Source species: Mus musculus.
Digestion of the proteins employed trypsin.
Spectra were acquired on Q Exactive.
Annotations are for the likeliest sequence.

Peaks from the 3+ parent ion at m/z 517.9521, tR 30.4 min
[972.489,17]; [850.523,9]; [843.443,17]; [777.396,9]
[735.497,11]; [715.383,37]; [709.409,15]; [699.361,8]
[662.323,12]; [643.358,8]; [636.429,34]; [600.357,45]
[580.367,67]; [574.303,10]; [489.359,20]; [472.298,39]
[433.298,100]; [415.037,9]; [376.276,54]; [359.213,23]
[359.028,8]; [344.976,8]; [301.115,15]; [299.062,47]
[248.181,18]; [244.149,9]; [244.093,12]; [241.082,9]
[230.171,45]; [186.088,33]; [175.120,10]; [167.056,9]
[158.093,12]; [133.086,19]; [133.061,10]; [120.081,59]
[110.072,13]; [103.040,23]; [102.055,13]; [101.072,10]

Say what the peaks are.
mz,ion
376.276,y1
433.298,y2
580.367,y3
709.409,y4
359.213,b1
472.298,b2
600.357,b3
715.383,b4
843.443,b5
972.489,b6
244.093,QD internal
101.072,Imm-Q
102.055,Imm-E
120.081,Imm-F
230.171,cleaved tag

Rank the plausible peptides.
(+229.16)-ELQDQEFGK(+229.16)
Confidence: confident